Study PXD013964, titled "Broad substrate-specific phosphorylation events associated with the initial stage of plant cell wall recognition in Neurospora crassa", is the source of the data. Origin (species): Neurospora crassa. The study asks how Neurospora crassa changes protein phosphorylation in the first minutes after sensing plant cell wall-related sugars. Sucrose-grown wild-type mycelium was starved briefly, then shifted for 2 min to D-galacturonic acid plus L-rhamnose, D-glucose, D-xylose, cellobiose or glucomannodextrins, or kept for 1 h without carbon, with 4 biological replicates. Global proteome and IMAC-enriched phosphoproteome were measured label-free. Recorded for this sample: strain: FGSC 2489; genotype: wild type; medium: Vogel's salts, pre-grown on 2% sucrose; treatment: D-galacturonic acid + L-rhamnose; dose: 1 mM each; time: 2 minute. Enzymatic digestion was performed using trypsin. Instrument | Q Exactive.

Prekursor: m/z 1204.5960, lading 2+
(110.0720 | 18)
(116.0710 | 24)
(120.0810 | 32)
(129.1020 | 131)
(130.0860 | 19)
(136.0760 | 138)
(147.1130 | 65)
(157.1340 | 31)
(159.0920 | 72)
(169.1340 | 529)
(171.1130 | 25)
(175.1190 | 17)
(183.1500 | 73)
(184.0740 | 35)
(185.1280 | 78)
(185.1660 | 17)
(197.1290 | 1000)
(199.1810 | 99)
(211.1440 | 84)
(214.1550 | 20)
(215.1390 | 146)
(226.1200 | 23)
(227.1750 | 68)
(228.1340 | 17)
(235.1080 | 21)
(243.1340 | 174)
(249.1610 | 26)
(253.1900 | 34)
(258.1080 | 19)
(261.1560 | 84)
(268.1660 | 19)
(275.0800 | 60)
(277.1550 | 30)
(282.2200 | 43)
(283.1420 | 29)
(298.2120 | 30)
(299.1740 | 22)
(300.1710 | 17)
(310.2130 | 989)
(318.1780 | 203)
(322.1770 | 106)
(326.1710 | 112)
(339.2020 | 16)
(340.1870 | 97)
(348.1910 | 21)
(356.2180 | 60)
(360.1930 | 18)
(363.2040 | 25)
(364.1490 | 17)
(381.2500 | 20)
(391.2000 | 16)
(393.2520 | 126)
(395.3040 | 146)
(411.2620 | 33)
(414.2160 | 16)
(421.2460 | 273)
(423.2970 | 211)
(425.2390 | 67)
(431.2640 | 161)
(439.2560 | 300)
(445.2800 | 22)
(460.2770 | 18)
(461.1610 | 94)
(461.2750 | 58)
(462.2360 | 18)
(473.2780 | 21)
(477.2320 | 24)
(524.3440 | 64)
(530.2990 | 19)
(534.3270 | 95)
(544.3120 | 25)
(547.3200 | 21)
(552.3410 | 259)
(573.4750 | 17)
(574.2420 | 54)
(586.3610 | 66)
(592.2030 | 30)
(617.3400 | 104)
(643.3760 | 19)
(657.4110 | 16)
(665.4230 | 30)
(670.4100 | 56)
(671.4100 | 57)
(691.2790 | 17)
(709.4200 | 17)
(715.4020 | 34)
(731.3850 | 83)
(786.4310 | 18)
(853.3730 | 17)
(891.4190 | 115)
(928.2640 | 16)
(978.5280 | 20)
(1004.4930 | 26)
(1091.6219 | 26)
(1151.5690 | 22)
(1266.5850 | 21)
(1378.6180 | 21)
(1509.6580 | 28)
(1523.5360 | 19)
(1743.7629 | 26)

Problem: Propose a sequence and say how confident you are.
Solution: {"EIPVLIYAGDADFIC(cam)NWLGNK": "99%"}

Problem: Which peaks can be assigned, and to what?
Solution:
  147.1130 y1
  261.1560 y2
  318.1780 y3
  431.2640 y4
  617.3400 y5
  731.3850 y6
  891.4190 y7
  1004.4930 y8
  1151.5690 y9
  1266.5850 y10
  243.1340 b2
  340.1870 b3
  439.2560 b4
  552.3410 b5
  665.4230 b6
  129.1020 y1-H2O
  130.0860 y1-NH3
  322.1770 b3-H2O
  421.2460 b4-H2O
  534.3270 b5-H2O
  215.1390 a2
  411.2620 a4
  524.3440 a5
  310.2130 internal IPV
  348.1910 internal IYA
  414.2160 internal NWL
  423.2970 internal IPVL
  461.1610 internal C(cam)NW
  461.2750 internal LIYA
  574.2420 internal IC(cam)NW
  586.3610 internal PVLIY
  120.0810 F immonium
  136.0760 Y immonium
  159.0920 W immonium

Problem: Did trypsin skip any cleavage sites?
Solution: Zero missed sites.